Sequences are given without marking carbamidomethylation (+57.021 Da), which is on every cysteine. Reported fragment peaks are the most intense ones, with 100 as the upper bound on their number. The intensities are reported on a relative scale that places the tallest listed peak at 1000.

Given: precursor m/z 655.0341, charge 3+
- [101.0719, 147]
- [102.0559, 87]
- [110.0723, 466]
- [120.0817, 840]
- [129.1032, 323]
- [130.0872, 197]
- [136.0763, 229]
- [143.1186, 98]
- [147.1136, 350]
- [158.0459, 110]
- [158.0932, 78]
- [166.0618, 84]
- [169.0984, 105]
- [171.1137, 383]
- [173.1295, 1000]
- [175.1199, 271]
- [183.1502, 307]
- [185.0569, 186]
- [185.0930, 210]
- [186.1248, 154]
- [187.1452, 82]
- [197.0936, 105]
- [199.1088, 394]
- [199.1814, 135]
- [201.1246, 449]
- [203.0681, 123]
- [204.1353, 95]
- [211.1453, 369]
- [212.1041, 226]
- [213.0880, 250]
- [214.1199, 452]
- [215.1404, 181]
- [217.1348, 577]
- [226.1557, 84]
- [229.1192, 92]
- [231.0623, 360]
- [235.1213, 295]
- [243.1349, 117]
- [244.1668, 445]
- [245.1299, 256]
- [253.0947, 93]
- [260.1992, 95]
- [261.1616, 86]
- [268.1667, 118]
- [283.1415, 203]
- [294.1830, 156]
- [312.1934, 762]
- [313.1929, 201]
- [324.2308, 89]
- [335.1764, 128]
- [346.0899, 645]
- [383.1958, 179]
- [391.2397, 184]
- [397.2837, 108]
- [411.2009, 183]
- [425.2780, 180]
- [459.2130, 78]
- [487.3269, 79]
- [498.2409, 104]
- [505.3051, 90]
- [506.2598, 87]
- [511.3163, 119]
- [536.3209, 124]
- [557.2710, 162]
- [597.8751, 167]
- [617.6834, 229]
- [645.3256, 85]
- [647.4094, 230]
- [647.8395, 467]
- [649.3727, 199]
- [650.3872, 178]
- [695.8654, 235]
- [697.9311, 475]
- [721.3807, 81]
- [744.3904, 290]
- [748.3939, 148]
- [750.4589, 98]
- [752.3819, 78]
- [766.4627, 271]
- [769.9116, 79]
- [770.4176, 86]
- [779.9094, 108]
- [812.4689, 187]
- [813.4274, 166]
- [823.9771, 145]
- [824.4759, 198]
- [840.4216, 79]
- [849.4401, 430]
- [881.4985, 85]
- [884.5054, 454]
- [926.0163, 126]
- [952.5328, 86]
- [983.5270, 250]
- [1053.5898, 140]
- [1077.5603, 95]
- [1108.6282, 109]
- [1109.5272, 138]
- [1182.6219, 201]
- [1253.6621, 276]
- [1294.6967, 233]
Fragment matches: 101.0719 -> imm. Q | 110.0723 -> imm. H | 120.0817 -> imm. F | 129.1032 -> y1-H2O | 130.0872 -> y1-NH3 | 136.0763 -> imm. Y | 147.1136 -> y1 | 171.1137 -> a2 | 199.1088 -> b2 | 244.1668 -> y4(2+) | 260.1992 -> y2 | 283.1415 -> int(PNA) | 294.1830 -> b3-H2O | 312.1934 -> b3 | 324.2308 -> int(PII) | 397.2837 -> a4 | 411.2009 -> int(PNAQ) | 425.2780 -> b4 | 487.3269 -> y4 | 650.3872 -> y5 | 721.3807 -> y12(2+) | 769.9116 -> y13(2+) | 770.4176 -> y6-NH3 | 884.5054 -> y7 | 1294.6967 -> y11
Peptide call: TPIIPFPNAQPHYLNLK, probability 0.99
Modifications: none
Calculated mass: 1962.0727 Da
Mass error: +3.9 ppm
Cleavages seen: 10 of 16
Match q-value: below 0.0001
From protein: DUF1776-domain-containing protein (CAALFM_CR06620WA, A0A1D8PT92)
Location: 211-227
Neutral mass: 1962.080 Da
Order not shown by the fragments: T1-P2, P7-Q10, P11-H12, L14-N15

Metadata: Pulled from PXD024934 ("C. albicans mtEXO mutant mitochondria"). Source organism: Candida albicans. The study examines how loss of the main mitochondrial RNA-degrading complex (mtEXO) changes the mitochondrial proteome of Candida albicans. Proteins from mitochondria isolated from mutant and control strains were compared by LC-MS/MS. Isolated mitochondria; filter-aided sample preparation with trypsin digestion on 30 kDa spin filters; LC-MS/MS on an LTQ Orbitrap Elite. The sample: material: isolated mitochondria; extract: FASP trypsin digest. Cleavage enzyme: trypsin. Mass spectrometer: LTQ Orbitrap Elite. Fragmentation method: HCD.